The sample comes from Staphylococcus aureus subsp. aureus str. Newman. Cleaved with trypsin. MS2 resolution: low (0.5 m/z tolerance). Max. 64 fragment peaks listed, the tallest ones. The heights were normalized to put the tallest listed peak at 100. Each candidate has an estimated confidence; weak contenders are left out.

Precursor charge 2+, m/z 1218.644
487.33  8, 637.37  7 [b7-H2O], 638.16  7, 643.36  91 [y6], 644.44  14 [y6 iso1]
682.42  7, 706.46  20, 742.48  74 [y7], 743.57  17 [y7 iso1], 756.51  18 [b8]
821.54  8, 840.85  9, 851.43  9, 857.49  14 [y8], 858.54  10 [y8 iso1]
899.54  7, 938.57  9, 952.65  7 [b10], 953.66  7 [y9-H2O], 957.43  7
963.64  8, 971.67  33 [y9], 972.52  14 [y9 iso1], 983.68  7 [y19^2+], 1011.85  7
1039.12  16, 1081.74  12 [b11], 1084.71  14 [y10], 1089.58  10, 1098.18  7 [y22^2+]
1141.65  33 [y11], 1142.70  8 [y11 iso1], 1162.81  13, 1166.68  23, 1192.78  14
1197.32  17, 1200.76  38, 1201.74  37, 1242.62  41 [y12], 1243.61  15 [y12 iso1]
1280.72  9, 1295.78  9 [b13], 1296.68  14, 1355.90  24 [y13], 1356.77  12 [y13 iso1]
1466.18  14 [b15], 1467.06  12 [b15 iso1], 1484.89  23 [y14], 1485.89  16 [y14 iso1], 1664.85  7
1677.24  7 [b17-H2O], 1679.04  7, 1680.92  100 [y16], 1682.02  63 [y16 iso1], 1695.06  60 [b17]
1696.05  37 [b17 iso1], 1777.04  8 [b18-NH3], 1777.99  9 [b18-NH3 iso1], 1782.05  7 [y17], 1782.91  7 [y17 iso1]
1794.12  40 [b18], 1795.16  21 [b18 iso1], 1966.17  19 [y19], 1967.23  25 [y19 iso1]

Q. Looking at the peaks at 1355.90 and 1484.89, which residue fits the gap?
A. Gap: 128.99 | Match: glutamate (E) | Residue mass: 129.04

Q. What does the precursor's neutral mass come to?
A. The calculation (m/z − 1.00728) × 2 returns 2435.273 Da.

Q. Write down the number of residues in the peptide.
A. Length: 24 residues.

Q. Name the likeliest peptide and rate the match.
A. IKTAGPSTPVEITGINDVPQAGDR, very high, 99%

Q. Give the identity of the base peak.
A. m/z 1680.92 represents y16, namely the last 16 residues (PVEITGINDVPQAGDR), charge 1+.

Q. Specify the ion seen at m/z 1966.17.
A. At m/z 1966.17: y19, corresponding to the last 19 residues (PSTPVEITGINDVPQAGDR), charge 1+.

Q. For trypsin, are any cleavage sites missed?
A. The chain stayed uncut after K2, which makes 1.